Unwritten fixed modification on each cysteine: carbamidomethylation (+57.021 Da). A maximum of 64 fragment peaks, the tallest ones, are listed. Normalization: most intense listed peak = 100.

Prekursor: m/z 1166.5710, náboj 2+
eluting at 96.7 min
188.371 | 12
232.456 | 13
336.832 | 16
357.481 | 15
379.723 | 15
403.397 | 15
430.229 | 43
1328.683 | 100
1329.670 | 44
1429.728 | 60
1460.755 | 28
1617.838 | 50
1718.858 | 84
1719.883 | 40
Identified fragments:
1328.683 y12
1718.858 y16
1429.728 y13
430.229 y4
Candidates:
1) GAEEGAVTSTTPFGVELQQPADK, probability 0.60
Observed mass: 2331.127 Da

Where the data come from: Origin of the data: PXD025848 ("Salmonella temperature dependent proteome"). The sample comes from Salmonella enterica subsp. enterica serovar Typhimurium str. 14028S. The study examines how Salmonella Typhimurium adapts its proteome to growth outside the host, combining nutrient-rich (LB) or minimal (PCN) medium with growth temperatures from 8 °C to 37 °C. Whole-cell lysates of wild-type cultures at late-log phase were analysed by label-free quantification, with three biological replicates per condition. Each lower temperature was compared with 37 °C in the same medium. The sample: strain: 14028s (NCTC 12023); genotype: wild type; material: whole cell lysate; treatment: growth temperature 20 °C; medium: LB medium. The proteins underwent trypsin digestion. Measured on Q Exactive.